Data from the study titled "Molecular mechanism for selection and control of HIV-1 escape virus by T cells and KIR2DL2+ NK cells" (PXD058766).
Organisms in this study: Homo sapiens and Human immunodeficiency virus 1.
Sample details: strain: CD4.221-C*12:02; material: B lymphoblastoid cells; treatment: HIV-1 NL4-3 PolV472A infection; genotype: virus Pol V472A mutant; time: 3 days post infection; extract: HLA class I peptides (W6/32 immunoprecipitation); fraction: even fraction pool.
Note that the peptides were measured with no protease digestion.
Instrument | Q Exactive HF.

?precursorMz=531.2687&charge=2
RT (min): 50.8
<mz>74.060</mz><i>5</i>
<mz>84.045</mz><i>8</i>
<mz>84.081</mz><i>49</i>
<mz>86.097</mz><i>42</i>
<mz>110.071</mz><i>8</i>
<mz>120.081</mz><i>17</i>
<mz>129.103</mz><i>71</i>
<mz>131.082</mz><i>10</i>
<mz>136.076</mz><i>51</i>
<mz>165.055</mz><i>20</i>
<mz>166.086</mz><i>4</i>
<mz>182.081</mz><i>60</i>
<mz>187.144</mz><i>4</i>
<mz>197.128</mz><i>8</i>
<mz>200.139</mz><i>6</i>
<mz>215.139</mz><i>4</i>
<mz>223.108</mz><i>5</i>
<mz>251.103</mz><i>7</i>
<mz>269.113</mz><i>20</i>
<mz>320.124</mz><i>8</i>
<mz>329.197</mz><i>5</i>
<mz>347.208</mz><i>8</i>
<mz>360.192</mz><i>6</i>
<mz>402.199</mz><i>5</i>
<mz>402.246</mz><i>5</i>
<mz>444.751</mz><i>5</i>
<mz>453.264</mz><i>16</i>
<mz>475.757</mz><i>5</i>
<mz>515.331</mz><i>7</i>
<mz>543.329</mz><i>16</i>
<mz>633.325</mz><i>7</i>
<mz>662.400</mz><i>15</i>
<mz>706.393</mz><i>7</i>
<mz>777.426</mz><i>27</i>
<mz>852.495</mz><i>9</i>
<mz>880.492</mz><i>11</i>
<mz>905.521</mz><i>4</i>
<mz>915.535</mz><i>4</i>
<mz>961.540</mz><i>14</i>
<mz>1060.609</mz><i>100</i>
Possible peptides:
1) KAFPVYSSY [99%]
Modified residues: none
Elemental formula: C52H72N10O14
Monoisotopic mass: 1060.5229 Da
Mass error: -0.1 ppm
Share of listed intensity explained: 38%
Bond coverage: 6 of 8
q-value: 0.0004
Protein: Zinc finger protein 44 (ZNF44, P15621)
Taxon: Homo sapiens
Measured neutral mass: 1060.523 Da
Order taken from the database: K1-A2, P4-V5
Labelled peaks: {"Imm-K-NH3": 84.081, "Imm-F": 120.081, "Imm-Y": 136.076, "y1+": 182.081, "b2+": 200.139, "y2-H2O+": 251.103, "y2+": 269.113, "b3-H2O+": 329.197, "b3+": 347.208, "int(PVY)": 360.192, "a5+": 515.331, "b5+": 543.329, "b6+": 706.393}